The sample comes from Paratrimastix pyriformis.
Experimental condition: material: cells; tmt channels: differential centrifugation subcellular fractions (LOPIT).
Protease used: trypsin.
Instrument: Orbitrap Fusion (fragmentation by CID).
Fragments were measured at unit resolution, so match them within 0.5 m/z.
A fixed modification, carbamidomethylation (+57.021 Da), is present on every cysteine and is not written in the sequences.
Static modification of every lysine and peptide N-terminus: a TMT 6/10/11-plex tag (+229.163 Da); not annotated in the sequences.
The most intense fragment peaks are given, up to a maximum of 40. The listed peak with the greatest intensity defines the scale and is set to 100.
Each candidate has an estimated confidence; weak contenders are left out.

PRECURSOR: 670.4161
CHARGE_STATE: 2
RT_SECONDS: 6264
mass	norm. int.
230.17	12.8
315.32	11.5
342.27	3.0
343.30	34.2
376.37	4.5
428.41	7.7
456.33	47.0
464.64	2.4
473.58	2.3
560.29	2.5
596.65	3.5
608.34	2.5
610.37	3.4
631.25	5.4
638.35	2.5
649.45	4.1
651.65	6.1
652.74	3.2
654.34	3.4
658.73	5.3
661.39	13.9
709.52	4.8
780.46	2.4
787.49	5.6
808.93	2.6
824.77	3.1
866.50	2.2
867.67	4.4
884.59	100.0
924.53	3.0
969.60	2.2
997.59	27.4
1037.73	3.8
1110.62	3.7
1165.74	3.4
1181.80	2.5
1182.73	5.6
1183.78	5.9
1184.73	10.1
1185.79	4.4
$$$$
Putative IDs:
1) LLPGVASGLGAR	99%
PTMs: only the fixed ones
Formula: C57[13C]4H107N16[15N]O16
Calculated monoisotopic mass: 1338.8186 Da
Mass error: -0.7 ppm
Explained intensity: 73%
Cleavages seen: 10 of 11
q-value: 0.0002
Observed mass: 1338.818 Da
Residues whose order the peaks leave open: G10-A11
Marked peaks: 315.32 -> a1; 343.30 -> b1; 428.41 -> a2; 456.33 -> b2; 560.29 -> y6; 610.37 -> b4; 661.39 -> prec-H2O^2; 709.52 -> b5; 780.46 -> b6; 787.49 -> y9; 866.50 -> y10-H2O; 867.67 -> b7; 884.59 -> y10; 924.53 -> b8; 997.59 -> y11; 1037.73 -> b9; 1165.74 -> b11